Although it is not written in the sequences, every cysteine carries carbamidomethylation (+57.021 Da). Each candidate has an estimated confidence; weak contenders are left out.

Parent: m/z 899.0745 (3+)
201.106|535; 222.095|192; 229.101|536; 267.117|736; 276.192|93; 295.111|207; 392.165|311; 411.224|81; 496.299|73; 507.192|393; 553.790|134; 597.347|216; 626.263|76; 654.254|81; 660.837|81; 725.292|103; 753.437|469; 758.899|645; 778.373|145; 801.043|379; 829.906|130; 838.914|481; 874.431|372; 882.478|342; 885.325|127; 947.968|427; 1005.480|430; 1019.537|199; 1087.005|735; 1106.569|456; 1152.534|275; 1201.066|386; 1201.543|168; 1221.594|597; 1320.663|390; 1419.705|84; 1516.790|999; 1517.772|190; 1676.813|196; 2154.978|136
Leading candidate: MYPMYDFACPVVDSHEGVTHALR 99%
Mods: only the fixed ones
Mass error: -0.5 ppm
Matched intensity: 90%
Bond coverage: 16 of 22
Observed mass: 2694.202 Da
Assigned peaks: 201.106 -> internal PM-CO, 229.101 -> internal PM, 267.117 -> a2, 295.111 -> b2, 392.165 -> b3, 411.224 -> internal PVVD, 496.299 -> y4, 507.192 -> internal PMYD, 553.790 -> y10 2+, 597.347 -> y5, 660.837 -> y12 2+, 725.292 -> internal PMYDFA, 753.437 -> y7, 758.899 -> y14 2+, 801.043 -> y21 3+, 829.906 -> y15-H2O 2+, 838.914 -> y15 2+, 874.431 -> y16 2+, 882.478 -> y8, 947.968 -> y17 2+, 1005.480 -> y18 2+, 1019.537 -> y9, 1087.005 -> y19 2+, 1106.569 -> y10, 1152.534 -> y20 2+, 1201.066 -> y21 2+, 1221.594 -> y11, 1320.663 -> y12, 1516.790 -> y14, 1676.813 -> y15

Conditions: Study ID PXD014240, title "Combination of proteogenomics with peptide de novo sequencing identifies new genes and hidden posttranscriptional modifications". Material from Sordaria macrospora was analysed. Experimental condition: strain: R19027 (wild type); genotype: wild type; genome: PRJNA391581; material: mycelium; time: 7 days; medium: BMM liquid medium; method: trypsin digestion, pH 8. Digestion protease: trypsin.